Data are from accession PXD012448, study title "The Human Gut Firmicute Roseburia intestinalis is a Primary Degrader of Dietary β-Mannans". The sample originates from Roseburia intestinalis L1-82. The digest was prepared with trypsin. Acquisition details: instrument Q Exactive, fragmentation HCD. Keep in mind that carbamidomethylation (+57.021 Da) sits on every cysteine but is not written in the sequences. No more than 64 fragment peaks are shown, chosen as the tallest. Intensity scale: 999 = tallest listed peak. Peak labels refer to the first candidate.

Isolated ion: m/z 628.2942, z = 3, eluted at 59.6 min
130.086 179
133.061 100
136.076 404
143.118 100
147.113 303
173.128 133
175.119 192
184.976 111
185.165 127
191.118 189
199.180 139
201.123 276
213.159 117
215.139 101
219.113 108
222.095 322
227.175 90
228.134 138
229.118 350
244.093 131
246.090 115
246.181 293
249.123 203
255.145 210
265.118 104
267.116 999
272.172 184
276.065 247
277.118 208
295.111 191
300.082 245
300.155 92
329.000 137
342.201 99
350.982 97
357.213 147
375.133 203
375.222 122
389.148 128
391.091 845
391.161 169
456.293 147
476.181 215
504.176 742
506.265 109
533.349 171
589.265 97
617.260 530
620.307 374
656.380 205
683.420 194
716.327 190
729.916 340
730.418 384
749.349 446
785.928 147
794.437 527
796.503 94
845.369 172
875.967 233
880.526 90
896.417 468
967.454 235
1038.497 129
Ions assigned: 147.11: y1, 246.18: y2, 375.22: y3, 506.27: y4, 620.31: y5, 749.35: y6, 896.42: y7, 967.45: y8, 1038.50: y9, 276.07: b2, 391.09: b3, 504.18: b4, 617.26: b5, 716.33: b6, 845.37: b7, 130.09: y1-NH3, 357.21: y3-H2O, 476.18: a4, 589.27: a5, 300.16: VEA internal, 342.20: DLI internal, 375.13: ENM internal, 389.15: CDL internal, 391.16: FEN internal
Interpretation: DCDLIVEAAFENMEVK
Estimated probability: 99%
Mods: only the fixed ones | Molecular formula: C80H127N19O29S2 | Mass error: +6.3 ppm | Explained intensity: 44% | Bond coverage: 14 of 15 | Order not shown by the fragments: D1-C2